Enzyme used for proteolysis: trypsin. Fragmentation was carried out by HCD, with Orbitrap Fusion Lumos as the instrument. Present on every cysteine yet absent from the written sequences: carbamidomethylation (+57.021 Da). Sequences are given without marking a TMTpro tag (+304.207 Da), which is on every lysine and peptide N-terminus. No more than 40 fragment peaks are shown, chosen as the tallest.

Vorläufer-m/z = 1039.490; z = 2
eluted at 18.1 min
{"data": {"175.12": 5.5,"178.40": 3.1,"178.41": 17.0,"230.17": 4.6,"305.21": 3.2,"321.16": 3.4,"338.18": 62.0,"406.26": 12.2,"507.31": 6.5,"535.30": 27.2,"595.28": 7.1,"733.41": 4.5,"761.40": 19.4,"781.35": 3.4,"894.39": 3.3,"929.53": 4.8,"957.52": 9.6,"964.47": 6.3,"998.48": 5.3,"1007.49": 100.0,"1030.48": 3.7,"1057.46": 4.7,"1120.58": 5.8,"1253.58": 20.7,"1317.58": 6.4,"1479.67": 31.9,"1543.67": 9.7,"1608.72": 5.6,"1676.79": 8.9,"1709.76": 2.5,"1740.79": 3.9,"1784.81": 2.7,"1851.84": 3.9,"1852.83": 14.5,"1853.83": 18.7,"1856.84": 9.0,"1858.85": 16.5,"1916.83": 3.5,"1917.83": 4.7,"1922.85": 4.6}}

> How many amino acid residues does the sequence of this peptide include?
Peptide length = 15 residues.

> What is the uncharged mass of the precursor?
2076.965 Da, i.e. (m/z − 1.00728) × 2.

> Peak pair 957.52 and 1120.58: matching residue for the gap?
A residue mass of 163.06, that of tyrosine (Y), matches the observed gap of 163.06.

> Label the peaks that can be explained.
m/z 175.12: y1
m/z 338.18: y2
m/z 595.28: y5
m/z 1317.58: y11
m/z 1543.67: y13
m/z 406.26: b1
m/z 535.30: b2
m/z 761.40: b4
m/z 957.52: b6
m/z 1120.58: b7
m/z 1740.79: b13
m/z 321.16: y2-NH3
m/z 894.39: y8-CH4SO
m/z 1057.46: y9-CH4SO
m/z 1253.58: y11-CH4SO
m/z 1479.67: y13-CH4SO
m/z 1608.72: y14-CH4SO
m/z 1676.79: b13-CH4SO
m/z 507.31: a2
m/z 733.41: a4
m/z 929.53: a6
m/z 1007.49: p-CH4SO++
m/z 1030.48: p-H2O++
m/z 305.21: cleaved tag

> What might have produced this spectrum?
TEPEPVYSM[+15.9949]EAADYR
Probability: 99%
Other candidates: nothing close